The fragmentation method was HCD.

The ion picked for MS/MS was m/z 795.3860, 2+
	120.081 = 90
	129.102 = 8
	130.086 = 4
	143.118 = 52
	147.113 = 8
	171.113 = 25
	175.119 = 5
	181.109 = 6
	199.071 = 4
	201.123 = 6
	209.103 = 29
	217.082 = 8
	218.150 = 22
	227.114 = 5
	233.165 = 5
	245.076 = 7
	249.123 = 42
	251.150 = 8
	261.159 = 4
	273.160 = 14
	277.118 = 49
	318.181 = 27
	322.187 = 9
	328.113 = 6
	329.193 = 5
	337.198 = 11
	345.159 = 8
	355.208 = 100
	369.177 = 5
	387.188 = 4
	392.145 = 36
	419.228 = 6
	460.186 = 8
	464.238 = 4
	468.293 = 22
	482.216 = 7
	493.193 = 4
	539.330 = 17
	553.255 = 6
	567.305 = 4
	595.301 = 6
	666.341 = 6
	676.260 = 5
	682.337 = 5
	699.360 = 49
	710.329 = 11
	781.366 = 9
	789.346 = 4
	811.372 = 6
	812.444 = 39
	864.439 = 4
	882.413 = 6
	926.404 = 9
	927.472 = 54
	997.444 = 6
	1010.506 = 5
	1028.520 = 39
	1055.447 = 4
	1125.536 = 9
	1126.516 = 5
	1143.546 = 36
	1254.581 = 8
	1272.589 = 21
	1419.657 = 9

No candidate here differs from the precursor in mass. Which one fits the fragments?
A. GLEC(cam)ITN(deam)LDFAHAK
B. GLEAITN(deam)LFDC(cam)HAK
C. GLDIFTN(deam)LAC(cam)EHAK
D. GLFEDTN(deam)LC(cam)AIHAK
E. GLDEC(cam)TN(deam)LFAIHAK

D. Counting the matched b and y ions gives 8 for A, 6 for B, 6 for C, 16 for D and 9 for E.

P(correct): 99%
Ions assigned: 147.113 (y1), 218.150 (y2), 355.208 (y3), 468.293 (y4), 539.330 (y5), 699.360 (y6), 812.444 (y7), 927.472 (y8), 464.238 (y8++), 1028.520 (y9), 1143.546 (y10), 1272.589 (y11), 1419.657 (y12), 710.329 (y12++), 171.113 (b2), 318.181 (b3), 129.102 (y1-H2O), 130.086 (y1-NH3), 201.123 (y2-NH3), 337.198 (y3-H2O), 682.337 (y6-NH3), 1010.506 (y9-H2O), 1125.536 (y10-H2O), 1126.516 (y10-NH3), 1254.581 (y11-H2O), 143.118 (a2), 181.109 (int HA-CO), 199.071 (int DT-H2O), 209.103 (int HA), 217.082 (int DT), 233.165 (int LF-CO), 245.076 (int ED), 249.123 (int FE-CO), 251.150 (int IH), 261.159 (int LF), 277.118 (int FE), 322.187 (int AIH), 345.159 (int LC(cam)A), 392.145 (int FED), 460.186 (int N(deam)LC(cam)A), 482.216 (int C(cam)AIH), 493.193 (int FEDT), 120.081 (F immonium)